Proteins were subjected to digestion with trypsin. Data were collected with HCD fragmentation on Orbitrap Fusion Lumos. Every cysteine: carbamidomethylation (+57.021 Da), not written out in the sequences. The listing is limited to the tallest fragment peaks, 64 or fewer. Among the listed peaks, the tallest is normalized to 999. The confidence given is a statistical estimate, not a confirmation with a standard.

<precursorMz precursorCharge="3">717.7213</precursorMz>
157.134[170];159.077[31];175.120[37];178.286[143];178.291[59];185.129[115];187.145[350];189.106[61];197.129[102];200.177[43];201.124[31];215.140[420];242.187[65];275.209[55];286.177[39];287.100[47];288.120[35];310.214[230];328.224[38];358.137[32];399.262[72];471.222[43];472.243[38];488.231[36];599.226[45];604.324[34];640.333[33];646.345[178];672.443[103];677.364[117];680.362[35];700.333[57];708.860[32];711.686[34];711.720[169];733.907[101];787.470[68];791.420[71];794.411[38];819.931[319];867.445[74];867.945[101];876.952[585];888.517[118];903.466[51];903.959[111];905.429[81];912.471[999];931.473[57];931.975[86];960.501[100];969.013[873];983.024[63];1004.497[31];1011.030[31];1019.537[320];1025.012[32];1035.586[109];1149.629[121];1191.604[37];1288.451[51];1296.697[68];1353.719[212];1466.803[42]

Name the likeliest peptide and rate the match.
ITIANGDIGFNFTDGNLIKK - 99%

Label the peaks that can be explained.
157.134 [int(IA-CO)], 185.129 [int(IA)], 187.145 [a2], 197.129 [b2-H2O], 215.140 [b2], 242.187 [int(IK)], 275.209 [y2], 286.177 [int(TIA)], 287.100 [int(NGD)], 310.214 [b3-H2O], 328.224 [b3], 358.137 [int(ANGD)], 399.262 [b4], 640.333 [y11-NH3²⁺], 646.345 [y18³⁺], 672.443 [y6], 677.364 [y12²⁺], 711.720 [parent-H2O³⁺], 733.907 [y13²⁺], 787.470 [y7], 791.420 [y14²⁺], 819.931 [y15²⁺], 867.945 [y16-H2O²⁺], 876.952 [y16²⁺], 888.517 [y8], 903.466 [y17-H2O²⁺], 903.959 [y17-NH3²⁺], 912.471 [y17²⁺], 960.501 [y18-NH3²⁺], 969.013 [y18²⁺], 1011.030 [y19-NH3²⁺], 1019.537 [y19²⁺], 1035.586 [y9], 1149.629 [y10], 1296.697 [y11], 1353.719 [y12], 1466.803 [y13]